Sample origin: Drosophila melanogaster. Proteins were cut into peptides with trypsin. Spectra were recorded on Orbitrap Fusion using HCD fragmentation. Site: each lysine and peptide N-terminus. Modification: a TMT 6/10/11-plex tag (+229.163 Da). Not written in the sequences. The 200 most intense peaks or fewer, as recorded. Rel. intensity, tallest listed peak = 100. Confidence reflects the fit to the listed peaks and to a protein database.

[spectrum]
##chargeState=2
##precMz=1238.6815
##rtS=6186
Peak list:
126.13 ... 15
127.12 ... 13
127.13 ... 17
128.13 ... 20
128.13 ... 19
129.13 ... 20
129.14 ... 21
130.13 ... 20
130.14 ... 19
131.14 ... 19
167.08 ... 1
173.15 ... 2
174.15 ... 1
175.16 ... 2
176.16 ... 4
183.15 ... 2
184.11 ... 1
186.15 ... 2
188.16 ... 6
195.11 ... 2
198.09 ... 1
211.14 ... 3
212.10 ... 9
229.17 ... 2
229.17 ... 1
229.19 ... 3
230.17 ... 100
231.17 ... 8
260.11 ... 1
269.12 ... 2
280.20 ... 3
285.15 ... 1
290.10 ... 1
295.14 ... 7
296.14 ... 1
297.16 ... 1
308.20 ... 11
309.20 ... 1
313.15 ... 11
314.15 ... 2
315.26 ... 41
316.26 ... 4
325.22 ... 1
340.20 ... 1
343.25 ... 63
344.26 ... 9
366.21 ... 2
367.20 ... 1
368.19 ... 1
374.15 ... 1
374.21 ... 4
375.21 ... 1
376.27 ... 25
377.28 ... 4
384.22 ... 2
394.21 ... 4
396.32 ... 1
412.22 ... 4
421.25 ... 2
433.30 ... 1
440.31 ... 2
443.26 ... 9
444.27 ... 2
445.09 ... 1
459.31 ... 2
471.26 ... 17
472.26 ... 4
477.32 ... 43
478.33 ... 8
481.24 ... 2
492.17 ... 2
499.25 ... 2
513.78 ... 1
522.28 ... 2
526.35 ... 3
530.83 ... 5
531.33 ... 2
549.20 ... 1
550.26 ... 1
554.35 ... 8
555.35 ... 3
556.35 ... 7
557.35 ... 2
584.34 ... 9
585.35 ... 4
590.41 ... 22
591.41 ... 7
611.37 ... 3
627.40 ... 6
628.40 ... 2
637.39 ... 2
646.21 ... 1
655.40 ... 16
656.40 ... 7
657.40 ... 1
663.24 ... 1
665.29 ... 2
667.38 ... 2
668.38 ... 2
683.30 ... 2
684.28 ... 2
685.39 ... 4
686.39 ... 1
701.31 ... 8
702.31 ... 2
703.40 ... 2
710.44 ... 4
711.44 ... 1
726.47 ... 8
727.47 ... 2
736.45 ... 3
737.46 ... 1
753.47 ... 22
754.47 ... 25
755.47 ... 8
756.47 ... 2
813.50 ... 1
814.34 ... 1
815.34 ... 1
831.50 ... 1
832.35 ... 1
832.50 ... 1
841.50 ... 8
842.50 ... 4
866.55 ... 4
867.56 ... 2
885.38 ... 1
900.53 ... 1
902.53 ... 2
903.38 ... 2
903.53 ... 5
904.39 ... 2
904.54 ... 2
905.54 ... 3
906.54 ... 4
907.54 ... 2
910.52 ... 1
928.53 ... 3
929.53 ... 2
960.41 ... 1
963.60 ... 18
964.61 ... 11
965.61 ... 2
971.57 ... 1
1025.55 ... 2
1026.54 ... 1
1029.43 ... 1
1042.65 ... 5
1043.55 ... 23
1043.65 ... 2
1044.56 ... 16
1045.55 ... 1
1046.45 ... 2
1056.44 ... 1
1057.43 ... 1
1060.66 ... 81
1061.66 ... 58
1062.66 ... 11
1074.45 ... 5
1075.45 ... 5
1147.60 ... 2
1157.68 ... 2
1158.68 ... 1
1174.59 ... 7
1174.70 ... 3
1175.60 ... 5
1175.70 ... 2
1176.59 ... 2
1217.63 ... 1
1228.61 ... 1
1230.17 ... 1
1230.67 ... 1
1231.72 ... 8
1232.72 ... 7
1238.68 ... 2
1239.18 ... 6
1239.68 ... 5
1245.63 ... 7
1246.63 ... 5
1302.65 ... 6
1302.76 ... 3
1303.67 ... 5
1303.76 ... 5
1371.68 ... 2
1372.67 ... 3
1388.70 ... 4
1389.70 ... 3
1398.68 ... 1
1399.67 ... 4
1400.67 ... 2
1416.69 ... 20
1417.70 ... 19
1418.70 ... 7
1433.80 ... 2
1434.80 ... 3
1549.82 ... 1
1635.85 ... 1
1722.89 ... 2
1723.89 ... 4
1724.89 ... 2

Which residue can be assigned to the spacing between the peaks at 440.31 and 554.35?
A residue mass of 114.04, that of asparagine (N), matches the observed gap of 114.04.

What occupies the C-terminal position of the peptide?
Lysine, symbol K.

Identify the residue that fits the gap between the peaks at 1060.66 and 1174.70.
Gap: 114.04 | Match: asparagine (N) | Residue mass: 114.04

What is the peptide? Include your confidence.
LPNTVSSDMAGNPPLYITK, probability 0.99

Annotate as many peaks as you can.
126.13: reporter, 127.12: reporter, 127.13: reporter, 128.13: reporter, 128.13: reporter, 129.13: reporter, 129.14: reporter, 130.13: reporter, 130.14: reporter, 131.14: reporter, 183.15: internal-PL-CO, 184.11: internal-PN-CO, 195.11: internal-PP, 211.14: internal-PL, 212.10: internal-PN, 230.17: whole tag, 231.17: whole tag isotope, 260.11: internal-MAG, 269.12: internal-GNP, 290.10: internal-SSD, 295.14: internal-PNT-H2O, 296.14: internal-PNT-H2O isotope, 308.20: internal-PPL, 309.20: internal-PPL isotope, 313.15: internal-PNT, 314.15: internal-PNT isotope, 315.26: a1, 316.26: a1 isotope, 343.25: b1, 344.26: b1 isotope, 374.15: internal-MAGN, 374.21: internal-PLY, 375.21: internal-PLY isotope, 376.27: y1, 377.28: y1 isotope, 412.22: internal-PNTV, 440.31: b2, 459.31: y2-H2O, 471.26: internal-PPLY, 472.26: internal-PPLY isotope, 477.32: y2, 478.33: y2 isotope, 499.25: internal-PNTVS, 526.35: a3, 554.35: b3, 555.35: b3 isotope, 584.34: internal-PPLYI, 585.35: internal-PPLYI isotope, 590.41: y3, 591.41: y3 isotope, 627.40: a4, 628.40: a4 isotope, 637.39: b4-H2O, 655.40: b4, 656.40: b4 isotope, 657.40: b4 2nd isotope, 685.39: internal-PPLYIT, 686.39: internal-PPLYIT isotope, 726.47: a5, 727.47: a5 isotope, 736.45: b5-H2O, 737.46: b5-H2O isotope, 753.47: y4, 754.47: b5, 755.47: b5 isotope, 756.47: b5 2nd isotope, 813.50: a6, 841.50: b6, 842.50: b6 isotope, 866.55: y5, 867.56: y5 isotope, 900.53: a7, 910.52: b7-H2O, 928.53: b7, 929.53: b7 isotope, 963.60: y6, 964.61: y6 isotope, 965.61: y6 2nd isotope, 1025.55: b8-H2O, 1026.54: b8-NH3, 1042.65: y7-H2O, 1043.55: b8, 1043.65: y7-H2O isotope, 1044.56: b8 isotope, 1045.55: b8 2nd isotope, 1060.66: y7, 1061.66: y7 isotope, 1062.66: y7 2nd isotope, 1157.68: y8-NH3, 1158.68: y8-NH3 isotope, 1174.59: b9, 1174.70: y8, 1175.60: b9 isotope, 1175.70: y8 isotope, 1176.59: b9 2nd isotope, 1217.63: a10, 1228.61: b10-NH3, 1230.17: prec-NH3++, 1230.67: prec-NH3++ isotope, 1231.72: y9, 1232.72: y9 isotope, 1238.68: prec++, 1245.63: b10, 1246.63: b10 isotope, 1302.65: b11, 1302.76: y10, 1303.67: b11 isotope, 1303.76: y10 isotope, 1388.70: a12, 1389.70: a12 isotope, 1398.68: b12-H2O, 1399.67: b12-NH3, 1400.67: b12-NH3 isotope, 1416.69: b12, 1417.70: b12 isotope, 1418.70: b12 2nd isotope, 1433.80: y11, 1434.80: y11 isotope, 1635.85: y13, 1722.89: y14, 1723.89: b15, 1724.89: b15 isotope

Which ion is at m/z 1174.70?
m/z 1174.70 = y8; the last 8 residues (NPPLYITK), charge 1+.

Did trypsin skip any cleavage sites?
None present.

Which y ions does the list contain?
y1, y2, y3, y4, y5, y6, y7, y8, y9, y10, y11, y13 and y14.

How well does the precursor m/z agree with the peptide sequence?
Expected m/z 1238.6797; deviation +1.4 ppm.